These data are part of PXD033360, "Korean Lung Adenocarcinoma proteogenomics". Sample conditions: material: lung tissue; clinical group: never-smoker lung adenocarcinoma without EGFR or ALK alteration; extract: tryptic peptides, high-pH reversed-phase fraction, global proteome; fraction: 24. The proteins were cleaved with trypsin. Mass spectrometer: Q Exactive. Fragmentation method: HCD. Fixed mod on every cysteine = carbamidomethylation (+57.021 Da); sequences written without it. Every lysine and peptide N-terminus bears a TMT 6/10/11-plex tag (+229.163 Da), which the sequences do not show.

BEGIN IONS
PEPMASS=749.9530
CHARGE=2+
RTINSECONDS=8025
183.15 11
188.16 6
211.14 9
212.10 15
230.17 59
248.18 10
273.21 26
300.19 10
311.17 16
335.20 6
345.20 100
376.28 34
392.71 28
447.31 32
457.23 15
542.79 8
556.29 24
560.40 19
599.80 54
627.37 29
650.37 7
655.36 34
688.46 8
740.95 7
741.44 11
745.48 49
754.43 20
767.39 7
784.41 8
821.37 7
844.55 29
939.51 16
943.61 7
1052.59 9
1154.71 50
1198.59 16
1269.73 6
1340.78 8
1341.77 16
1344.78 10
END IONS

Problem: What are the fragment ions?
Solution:
PN internal 212.10
tag ion 230.17
PNV internal 311.17
b(1) 345.20
y(1) 376.28
y(2) 447.31
b(3) 556.29
y(3) 560.40
a(4) 627.37
b(4) 655.36
y(4) 688.46
p-H2O(2+) 740.95
p-NH3(2+) 741.44
y(5) 745.48
b(5) 754.43
y(6) 844.55
b(7) 939.51
y(7) 943.61
b(8) 1052.59
y(9) 1154.71

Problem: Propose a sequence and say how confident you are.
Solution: DPNVVGQLAK
How sure: confident